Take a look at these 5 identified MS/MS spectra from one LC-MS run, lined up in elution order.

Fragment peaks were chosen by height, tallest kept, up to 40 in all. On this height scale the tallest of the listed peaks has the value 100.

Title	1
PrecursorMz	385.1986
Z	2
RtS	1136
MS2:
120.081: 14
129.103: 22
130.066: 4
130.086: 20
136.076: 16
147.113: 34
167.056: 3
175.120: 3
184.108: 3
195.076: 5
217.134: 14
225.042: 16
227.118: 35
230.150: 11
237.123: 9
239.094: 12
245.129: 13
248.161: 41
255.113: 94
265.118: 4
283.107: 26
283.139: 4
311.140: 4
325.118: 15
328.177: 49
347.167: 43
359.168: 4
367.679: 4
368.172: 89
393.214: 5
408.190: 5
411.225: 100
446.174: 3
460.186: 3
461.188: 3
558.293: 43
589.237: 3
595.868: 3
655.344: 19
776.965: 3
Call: NPFYTK - 99%
What each peak is: y1 at 147.113, y2 at 248.161, y3 at 411.225, y4 at 558.293, y5 at 655.344, y5²⁺ at 328.177, b3 at 359.168, y1-H2O at 129.103, y1-NH3 at 130.086, y2-H2O at 230.150, y3-H2O at 393.214, b2-NH3 at 195.076, a2 at 184.108, int PF-CO at 217.134, int YT-CO at 237.123, int PF at 245.129, int YT at 265.118, int FY at 311.140, int PFY at 408.190, imm. F at 120.081, imm. Y at 136.076

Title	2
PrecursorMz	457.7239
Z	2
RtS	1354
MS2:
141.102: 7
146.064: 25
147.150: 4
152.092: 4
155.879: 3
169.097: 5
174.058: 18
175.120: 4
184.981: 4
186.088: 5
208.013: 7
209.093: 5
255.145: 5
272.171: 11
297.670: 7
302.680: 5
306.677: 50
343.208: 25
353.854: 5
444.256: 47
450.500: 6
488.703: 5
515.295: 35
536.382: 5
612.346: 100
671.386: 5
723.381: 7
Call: [+42.0106]-MEPATAPR - 99%
What each peak is: y1 at 175.120, y2 at 272.171, y3 at 343.208, y4 at 444.256, y5 at 515.295, y6 at 612.346, y6²⁺ at 306.677, b1 at 174.058, y2-NH3 at 255.145, y6-H2O²⁺ at 297.670, y7-H2O at 723.381, a1 at 146.064, int PA-CO at 141.102, int PA at 169.097

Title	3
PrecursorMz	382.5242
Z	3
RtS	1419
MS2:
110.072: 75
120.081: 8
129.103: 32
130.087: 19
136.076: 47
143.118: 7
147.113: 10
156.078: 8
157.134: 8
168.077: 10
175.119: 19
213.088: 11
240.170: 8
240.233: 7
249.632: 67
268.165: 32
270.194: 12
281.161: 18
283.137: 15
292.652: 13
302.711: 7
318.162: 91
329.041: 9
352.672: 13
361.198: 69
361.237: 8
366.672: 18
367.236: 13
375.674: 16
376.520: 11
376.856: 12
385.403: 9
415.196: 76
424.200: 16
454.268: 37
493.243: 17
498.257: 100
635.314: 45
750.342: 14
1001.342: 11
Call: QGLPN[+0.9840]HHWR - 99%
What each peak is: y1 at 175.119, y2 at 361.198, y3 at 498.257, y3²⁺ at 249.632, y4 at 635.314, y4²⁺ at 318.162, y5 at 750.342, y5²⁺ at 375.674, y6²⁺ at 424.200, y6³⁺ at 283.137, b2-H2O at 168.077, b3-H2O at 281.161, b5-H2O at 493.243, p-H2O³⁺ at 376.520, int PN[+0.9840] at 213.088, int GLP at 268.165, imm. H at 110.072, p-H2O³⁺+i at 376.856

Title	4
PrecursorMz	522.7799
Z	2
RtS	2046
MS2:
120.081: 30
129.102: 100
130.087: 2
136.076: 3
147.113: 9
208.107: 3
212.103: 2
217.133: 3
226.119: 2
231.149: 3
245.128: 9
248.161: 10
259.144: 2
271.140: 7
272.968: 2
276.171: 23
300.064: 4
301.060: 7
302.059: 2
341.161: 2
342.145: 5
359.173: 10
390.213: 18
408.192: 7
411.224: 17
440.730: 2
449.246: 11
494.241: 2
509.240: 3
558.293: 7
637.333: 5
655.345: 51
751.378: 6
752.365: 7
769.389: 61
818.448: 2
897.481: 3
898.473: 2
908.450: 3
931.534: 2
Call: FKNPFYTK - 99%
What each peak is: y1 at 147.113, y2 at 248.161, y3 at 411.224, y4 at 558.293, y5 at 655.345, y6 at 769.389, y7 at 897.481, y7²⁺ at 449.246, b2 at 276.171, b3 at 390.213, y1-H2O at 129.102, y1-NH3 at 130.087, y4-NH3²⁺ at 271.140, y5-H2O at 637.333, y6-H2O at 751.378, y6-NH3 at 752.365, b2-NH3 at 259.144, int NP at 212.103, int PF-CO at 217.133, int PF at 245.128, int NPF at 359.173, int PFY at 408.192, int PFYT at 509.240, imm. F at 120.081, imm. Y at 136.076

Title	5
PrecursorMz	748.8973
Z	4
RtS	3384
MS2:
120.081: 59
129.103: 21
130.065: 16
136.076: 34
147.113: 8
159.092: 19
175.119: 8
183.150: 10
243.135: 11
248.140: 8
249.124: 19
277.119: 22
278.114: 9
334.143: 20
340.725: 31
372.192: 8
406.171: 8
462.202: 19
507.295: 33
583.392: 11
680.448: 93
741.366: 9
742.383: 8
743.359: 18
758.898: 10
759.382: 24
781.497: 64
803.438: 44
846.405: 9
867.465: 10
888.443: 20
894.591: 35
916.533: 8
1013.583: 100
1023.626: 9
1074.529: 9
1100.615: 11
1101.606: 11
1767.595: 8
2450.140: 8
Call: QFLEEINKWTVQYNVSPLSWNVAVK - 90%
What each peak is: y1 at 147.113, y7 at 803.438, y8 at 916.533, y9 at 1013.583, y9²⁺ at 507.295, y10 at 1100.615, b12²⁺ at 758.898, y1-H2O at 129.103, b3-NH3 at 372.192, b6-H2O at 742.383, b6-NH3 at 743.359, b14-H2O²⁺ at 888.443, a2 at 248.140, int LE at 243.135, int YN at 278.114, imm. F at 120.081, imm. Y at 136.076, imm. W at 159.092

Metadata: Sample from Homo sapiens. The digestion used trypsin. The method of fragmentation was HCD.